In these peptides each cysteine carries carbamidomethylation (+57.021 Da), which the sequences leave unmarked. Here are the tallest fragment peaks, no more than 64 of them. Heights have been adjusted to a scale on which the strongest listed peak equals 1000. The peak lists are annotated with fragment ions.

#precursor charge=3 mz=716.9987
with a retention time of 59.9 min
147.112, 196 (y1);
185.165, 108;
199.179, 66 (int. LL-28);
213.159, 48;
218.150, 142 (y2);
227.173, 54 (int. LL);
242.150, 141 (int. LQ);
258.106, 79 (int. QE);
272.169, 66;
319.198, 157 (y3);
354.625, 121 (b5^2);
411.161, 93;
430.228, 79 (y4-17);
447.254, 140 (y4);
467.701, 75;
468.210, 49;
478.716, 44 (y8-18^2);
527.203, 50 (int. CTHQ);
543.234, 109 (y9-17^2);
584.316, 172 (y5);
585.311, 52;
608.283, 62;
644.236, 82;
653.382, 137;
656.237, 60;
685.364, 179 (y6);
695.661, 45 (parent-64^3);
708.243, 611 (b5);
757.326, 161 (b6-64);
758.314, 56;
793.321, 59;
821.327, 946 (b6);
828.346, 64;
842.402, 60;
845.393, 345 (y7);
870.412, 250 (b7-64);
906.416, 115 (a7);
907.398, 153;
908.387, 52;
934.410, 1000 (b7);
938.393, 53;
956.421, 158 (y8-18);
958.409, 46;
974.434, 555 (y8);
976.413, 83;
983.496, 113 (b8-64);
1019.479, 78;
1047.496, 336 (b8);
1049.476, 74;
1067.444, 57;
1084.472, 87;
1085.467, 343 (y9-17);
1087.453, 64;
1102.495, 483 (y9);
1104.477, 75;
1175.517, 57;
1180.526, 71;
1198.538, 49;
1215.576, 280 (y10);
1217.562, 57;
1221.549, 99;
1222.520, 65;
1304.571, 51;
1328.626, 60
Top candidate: M[+15.9949]RDCELLLQECTHQTAK
Match confidence: 0.99
Modifications: oxidation on M1; Theoretical neutral mass: 2147.9762 Da; Share of listed intensity explained: 76%; Backbone bonds with an ion: 12 of 16; Protein's organism: Rattus norvegicus; Order not shown by the fragments: M1-E5

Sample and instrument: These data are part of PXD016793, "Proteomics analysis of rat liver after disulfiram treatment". Sample species: Rattus norvegicus. The peptides result from digestion with trypsin. Setup: Q Exactive, HCD.